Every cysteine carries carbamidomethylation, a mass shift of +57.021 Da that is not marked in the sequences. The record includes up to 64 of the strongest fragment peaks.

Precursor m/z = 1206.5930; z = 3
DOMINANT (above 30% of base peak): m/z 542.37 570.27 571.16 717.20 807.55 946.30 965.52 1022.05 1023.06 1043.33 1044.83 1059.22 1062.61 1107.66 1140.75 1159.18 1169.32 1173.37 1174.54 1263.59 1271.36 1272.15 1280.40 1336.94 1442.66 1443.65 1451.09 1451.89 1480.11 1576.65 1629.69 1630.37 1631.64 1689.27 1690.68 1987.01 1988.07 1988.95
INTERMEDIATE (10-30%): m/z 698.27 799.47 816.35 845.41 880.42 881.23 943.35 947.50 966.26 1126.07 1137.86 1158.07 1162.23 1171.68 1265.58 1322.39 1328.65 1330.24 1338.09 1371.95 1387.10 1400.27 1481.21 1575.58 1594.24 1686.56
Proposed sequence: DRQAVKSEEESASTIGAGILGNTLMLTQGPMANNN [99%]
Formula: C148H249N45O56S2
Monoisotopic mass: 3616.7461 Da
Matched intensity: 44%
Backbone bonds with an ion: 17 of 34
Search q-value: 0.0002
Ion assignments: 570.27 = b5, 571.16 = b5 M+1, 698.27 = b6, 717.20 = y7, 816.35 = b15++, 845.41 = y8, 880.42 = b17++, 946.30 = y9, 965.52 = b19++, 1022.05 = b20++, 1043.33 = b9, 1059.22 = y10, 1107.66 = b22++, 1158.07 = b23++, 1280.40 = b25++, 1336.94 = b26++, 1387.10 = b27++, 1451.09 = b28++, 1480.11 = b29++, 1575.58 = y15, 1594.24 = b31++, 1629.69 = b32++, 1631.64 = b15, 1686.56 = b33++, 1987.01 = y20, 1988.07 = y20 M+1

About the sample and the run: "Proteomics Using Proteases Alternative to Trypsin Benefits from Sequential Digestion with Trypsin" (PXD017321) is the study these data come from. The sample was prepared from Schizosaccharomyces pombe OY26. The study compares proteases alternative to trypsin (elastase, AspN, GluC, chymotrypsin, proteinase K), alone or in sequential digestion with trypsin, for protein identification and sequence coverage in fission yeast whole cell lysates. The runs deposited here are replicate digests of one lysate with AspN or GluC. Sample conditions: strain: oy26; material: whole cell lysate; extract: in-gel digest with AspN. Protease: Asp-N. Peptides were fragmented with CID and the spectra were recorded on LTQ Orbitrap Elite. MS2 resolution: low (0.5 m/z tolerance).